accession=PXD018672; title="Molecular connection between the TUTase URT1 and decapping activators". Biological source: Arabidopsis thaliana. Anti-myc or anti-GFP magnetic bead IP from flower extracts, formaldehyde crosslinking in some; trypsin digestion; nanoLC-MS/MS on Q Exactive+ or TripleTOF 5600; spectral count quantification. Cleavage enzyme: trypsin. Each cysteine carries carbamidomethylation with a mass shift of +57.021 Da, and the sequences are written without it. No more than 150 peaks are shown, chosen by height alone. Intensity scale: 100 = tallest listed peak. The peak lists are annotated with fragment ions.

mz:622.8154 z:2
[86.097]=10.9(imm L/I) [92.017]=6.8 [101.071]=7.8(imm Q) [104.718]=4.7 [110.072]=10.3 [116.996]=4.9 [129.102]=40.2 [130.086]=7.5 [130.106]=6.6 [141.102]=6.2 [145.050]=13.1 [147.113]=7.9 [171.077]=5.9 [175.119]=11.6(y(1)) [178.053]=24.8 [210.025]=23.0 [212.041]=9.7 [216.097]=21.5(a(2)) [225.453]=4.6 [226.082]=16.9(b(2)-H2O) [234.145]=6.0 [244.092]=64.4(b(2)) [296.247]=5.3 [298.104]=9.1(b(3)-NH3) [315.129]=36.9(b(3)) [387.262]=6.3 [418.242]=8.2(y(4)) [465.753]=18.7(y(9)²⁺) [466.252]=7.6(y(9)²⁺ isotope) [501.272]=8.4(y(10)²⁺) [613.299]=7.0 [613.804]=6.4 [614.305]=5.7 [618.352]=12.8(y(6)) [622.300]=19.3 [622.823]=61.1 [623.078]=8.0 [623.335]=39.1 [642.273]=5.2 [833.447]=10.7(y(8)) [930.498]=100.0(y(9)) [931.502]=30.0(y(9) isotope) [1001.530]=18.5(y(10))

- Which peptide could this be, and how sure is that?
  NEAPSQSIAATR (prob. 0.99)

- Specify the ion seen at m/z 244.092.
  m/z 244.092 represents b(2), namely the first 2 residues (NE), charge 1+.

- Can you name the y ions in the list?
  y1, y4, y6, y8, y9 and y10.

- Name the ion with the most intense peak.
  Identity of m/z 930.498: y(9) - the last 9 residues (PSQSIAATR), charge 1+.

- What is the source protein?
  Nuclear pore complex protein NUP93A (NUP93A, O22224), residues 54 to 65 (not unique: other genes encoding it, 5).